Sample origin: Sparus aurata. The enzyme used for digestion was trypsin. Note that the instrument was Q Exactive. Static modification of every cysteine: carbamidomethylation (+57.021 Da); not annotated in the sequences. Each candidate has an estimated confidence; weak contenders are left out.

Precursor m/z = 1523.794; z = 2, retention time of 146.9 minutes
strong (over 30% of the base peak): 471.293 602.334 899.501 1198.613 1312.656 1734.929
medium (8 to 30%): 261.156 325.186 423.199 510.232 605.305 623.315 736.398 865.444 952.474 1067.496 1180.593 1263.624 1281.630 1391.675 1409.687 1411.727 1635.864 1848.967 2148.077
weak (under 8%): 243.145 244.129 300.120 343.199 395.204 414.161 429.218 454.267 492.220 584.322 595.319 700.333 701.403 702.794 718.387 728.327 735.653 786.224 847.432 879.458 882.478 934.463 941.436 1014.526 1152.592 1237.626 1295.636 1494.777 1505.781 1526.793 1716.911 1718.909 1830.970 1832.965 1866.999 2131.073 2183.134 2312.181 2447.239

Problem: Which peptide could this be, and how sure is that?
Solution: DGIHSLLESDLTQLLVNPSDPTVMPLNK
Confidence: firm, 99%
Next best: none

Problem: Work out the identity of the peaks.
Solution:
y2	261.156
y4	471.293
y5	602.334
y6	701.403
y8	899.501
y9	1014.526
y11	1198.613
y12	1312.656
y13	1411.727
y17	1866.999
b4	423.199
b5	510.232
b6	623.315
b7	736.398
b8	865.444
b9	952.474
b10	1067.496
b11	1180.593
b12	1281.630
b13	1409.687
b15	1635.864
b16	1734.929
b17	1848.967
b20	2148.077
y2-H2O	243.145
y2-NH3	244.129
y4-NH3	454.267
y8-NH3	882.478
y12-NH3	1295.636
b5-H2O	492.220
b6-H2O	605.305
b7-H2O	718.387
b8-H2O	847.432
b9-H2O	934.463
b12-H2O	1263.624
b13-H2O	1391.675
b16-H2O	1716.911
b17-H2O	1830.970
b20-NH3	2131.073
a4	395.204
a6	595.319
a11	1152.592
int(PSD)	300.120
int(PLN)	325.186
int(LTQ)	343.199
int(NPSD)	414.161
int(PTVM)	429.218

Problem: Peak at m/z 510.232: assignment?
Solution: m/z 510.232 corresponds to b5, i.e. the first 5 residues (DGIHS), charge 1+.

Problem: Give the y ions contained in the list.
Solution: y2, y4, y5, y6, y8, y9, y11, y12, y13 and y17.